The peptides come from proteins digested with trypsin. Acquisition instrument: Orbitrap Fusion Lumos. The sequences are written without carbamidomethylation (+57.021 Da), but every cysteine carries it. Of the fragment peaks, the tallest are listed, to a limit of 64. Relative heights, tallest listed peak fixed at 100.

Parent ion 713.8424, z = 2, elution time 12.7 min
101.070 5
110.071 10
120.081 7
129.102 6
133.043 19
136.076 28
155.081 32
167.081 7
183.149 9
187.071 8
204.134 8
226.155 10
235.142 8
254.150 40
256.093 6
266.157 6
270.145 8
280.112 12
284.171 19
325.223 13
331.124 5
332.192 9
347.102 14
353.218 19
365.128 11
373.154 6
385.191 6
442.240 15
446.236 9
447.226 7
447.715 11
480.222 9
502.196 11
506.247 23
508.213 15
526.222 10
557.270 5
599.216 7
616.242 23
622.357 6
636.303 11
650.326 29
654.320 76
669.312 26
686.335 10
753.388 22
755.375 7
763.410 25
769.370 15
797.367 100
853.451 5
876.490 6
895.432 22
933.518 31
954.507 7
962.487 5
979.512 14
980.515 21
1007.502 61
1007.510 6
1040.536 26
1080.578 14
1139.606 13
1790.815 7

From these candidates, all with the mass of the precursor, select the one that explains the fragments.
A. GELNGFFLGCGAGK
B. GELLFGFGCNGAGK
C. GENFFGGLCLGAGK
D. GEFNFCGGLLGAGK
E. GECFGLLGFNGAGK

Option E. b and y ions that find a matching peak: 3 for A, 4 for B, 4 for C, 4 for D and 10 for E.

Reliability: 0.99
What each peak is: {"imm F": 120.081, "y1-H2O": 129.102, "imm C(cam)": 133.043, "b2": 187.071, "y2": 204.134, "y4": 332.192, "b3": 347.102, "y5": 446.236, "y7": 650.326, "y8": 763.410, "y9": 876.490, "y10": 933.518, "y11": 1080.578}